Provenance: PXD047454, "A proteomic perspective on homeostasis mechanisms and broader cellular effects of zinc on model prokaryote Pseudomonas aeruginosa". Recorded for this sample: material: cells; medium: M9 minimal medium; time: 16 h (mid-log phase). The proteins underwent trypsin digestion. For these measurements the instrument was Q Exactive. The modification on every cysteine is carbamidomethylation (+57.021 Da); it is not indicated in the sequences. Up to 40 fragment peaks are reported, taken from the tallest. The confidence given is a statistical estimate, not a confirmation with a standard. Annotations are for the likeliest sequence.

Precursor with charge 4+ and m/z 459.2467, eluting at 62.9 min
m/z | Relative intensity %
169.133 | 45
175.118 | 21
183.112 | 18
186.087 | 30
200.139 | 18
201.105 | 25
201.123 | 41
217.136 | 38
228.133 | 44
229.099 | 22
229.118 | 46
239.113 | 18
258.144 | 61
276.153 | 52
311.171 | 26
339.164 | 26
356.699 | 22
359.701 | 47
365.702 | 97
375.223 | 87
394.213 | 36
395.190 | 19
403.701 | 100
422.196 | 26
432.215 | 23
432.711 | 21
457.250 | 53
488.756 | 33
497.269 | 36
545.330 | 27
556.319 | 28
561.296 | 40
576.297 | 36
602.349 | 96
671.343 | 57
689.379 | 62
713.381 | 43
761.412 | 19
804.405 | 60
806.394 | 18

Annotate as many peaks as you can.
b7++ (403.70); y7++ (365.70); y6+ (602.35); y3+ (375.22); y2-H2O+ (258.14); y2+ (276.15); internal-VE (229.12); internal-GGI (228.13); y7-NH3+ (713.38); internal-VE-CO (201.12); b9++ (488.76); internal-GQ (186.09); y5+ (545.33); internal-PM-CO (201.11); y7-H2O++ (356.70); internal-PM (229.10); b7-NH3++ (395.19); b2+ (239.11); b7+ (806.39)

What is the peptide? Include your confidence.
HTKPNPMLGQQGGIVEK - secure

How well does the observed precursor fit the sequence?
Calculated m/z: 459.2465; error: +0.5 ppm.

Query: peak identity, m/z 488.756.
For m/z 488.756, the assignment is b9++: the first 9 residues (HTKPNPMLG), charge 2+.

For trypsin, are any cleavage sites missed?
Zero.